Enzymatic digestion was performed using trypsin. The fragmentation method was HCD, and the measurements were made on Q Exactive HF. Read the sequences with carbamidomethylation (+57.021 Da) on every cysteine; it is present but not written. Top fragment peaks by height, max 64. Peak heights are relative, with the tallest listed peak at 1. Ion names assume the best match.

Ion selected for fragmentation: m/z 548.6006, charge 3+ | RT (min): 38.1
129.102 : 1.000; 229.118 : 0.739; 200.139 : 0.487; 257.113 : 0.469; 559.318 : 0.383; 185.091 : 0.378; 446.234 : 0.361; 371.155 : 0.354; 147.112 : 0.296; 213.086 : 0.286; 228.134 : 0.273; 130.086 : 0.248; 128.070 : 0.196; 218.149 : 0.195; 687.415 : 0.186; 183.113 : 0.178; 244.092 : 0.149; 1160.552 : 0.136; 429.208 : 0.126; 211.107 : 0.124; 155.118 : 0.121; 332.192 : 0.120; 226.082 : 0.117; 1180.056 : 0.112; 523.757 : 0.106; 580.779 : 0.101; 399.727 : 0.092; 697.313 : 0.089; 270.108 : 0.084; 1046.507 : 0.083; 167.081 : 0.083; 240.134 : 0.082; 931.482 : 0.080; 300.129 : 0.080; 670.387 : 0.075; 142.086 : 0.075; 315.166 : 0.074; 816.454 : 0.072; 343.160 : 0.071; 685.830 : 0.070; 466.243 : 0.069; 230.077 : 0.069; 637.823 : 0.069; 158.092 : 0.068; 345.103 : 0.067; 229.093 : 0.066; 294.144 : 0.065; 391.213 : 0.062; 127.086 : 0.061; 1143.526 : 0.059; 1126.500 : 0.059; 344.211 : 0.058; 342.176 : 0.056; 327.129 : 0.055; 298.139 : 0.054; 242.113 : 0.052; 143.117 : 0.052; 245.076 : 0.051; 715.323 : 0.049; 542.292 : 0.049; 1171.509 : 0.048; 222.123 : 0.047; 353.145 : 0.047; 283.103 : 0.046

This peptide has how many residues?
It contains 14 residues.

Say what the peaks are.
147.112 → y1 +K
218.149 → y2 +A
332.192 → y3 +N
446.234 → y4 +N
559.318 → y5 +L
687.415 → y6 +K
344.211 → y6 2+
816.454 → y7 +E
931.482 → y8 +D
466.243 → y8 2+
1046.507 → y9 +D
523.757 → y9 2+
1160.552 → y10 +N
580.779 → y10 2+
128.070 → b1 +(+26.02)-T
257.113 → b2 +E
371.155 → b3 +N
129.102 → y1-H2O
130.086 → y1-NH3
200.139 → y2-H2O
315.166 → y3-NH3
429.208 → y4-NH3
542.292 → y5-NH3
670.387 → y6-NH3
399.727 → y7-H2O 2+
1143.526 → y10-NH3
685.830 → y12-NH3 2+
353.145 → b3-H2O
229.118 → a2
343.160 → a3
226.082 → int. EN-H2O
228.134 → int. NL
229.093 → int. NN
230.077 → int. ND
244.092 → int. EN
245.076 → int. DE
300.129 → int. NNA
342.176 → int. NLN
345.103 → int. NDD

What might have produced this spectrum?
* (+26.02)-TENLNDDEKLNNAK	0.85

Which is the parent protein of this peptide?
Plastin-2 (LCP1, P13796), residues 571 to 584.

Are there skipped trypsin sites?
1, after K9.